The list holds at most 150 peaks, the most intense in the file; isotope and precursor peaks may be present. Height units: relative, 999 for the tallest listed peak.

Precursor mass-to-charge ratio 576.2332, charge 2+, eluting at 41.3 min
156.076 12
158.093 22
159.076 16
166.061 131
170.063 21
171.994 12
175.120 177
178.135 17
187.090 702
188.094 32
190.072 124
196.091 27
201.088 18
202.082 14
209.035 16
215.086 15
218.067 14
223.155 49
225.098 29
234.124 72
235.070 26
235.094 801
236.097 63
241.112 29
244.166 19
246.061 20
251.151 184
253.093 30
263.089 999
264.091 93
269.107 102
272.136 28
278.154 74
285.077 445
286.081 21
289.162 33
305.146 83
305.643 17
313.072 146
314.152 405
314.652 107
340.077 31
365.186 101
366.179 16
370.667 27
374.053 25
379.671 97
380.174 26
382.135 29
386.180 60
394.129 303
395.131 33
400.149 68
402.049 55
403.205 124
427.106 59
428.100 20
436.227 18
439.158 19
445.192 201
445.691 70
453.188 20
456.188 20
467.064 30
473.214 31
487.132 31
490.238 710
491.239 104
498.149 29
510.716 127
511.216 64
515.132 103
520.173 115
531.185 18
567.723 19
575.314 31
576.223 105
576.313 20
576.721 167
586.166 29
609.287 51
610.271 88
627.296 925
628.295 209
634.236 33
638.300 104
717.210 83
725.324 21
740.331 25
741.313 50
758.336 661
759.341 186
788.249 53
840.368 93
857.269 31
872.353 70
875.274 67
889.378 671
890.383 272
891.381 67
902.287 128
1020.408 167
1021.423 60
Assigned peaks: y1-17 158.093; y1 175.120; internal-SN 202.082; internal-HS 225.098; a2 235.094; a2 iso1 236.097; internal-MH-28 241.112; b2 263.089; b2 iso1 264.091; internal-MH 269.107; y2-17 272.136; y2 289.162; y5-18^2+ 305.146; y5^2+ 314.152; y5^2+ iso1 314.652; y6-18^2+ 370.667; y6^2+ 379.671; y6^2+ iso1 380.174; y3-17 386.180; b3 394.129; b3 iso1 395.131; internal-MMH 400.149; y3 403.205; y7^2+ 445.192; y7^2+ iso1 445.691; y4-17 473.214; y4 490.238; y4 iso1 491.239; y8^2+ 510.716; y8^2+ iso1 511.216; internal-MMMH 531.185; prec-17^2+ 567.723; y5-18 609.287; y5-17 610.271; y5 627.296; y5 iso1 628.295; y6-18 740.331; y6-17 741.313; y6 758.336; y6 iso1 759.341; y7-17 872.353; y7 889.378; y7 iso1 890.383; y7 iso2 891.381
Putative peptide: MMMMHSNNR
Reliability: 0.99
Modifications: none | Molecular formula: C43H74N16O13S4 | Calculated mass: 1150.4504 Da | Precursor error: +1.2 ppm | Share of listed intensity explained: 67% | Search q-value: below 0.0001 | Protein match: Elongation factor G (fusA, Q5LMR4) | Residues: 369-377 | Protein's organism: Ruegeria pomeroyi

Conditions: The study covers Alteromonas macleodii and Ruegeria pomeroyi DSS-3. Recorded for this sample: strain: DSS-3; material: cells; medium: acetate. The digestion used trypsin. Spectra were acquired on Orbitrap Fusion.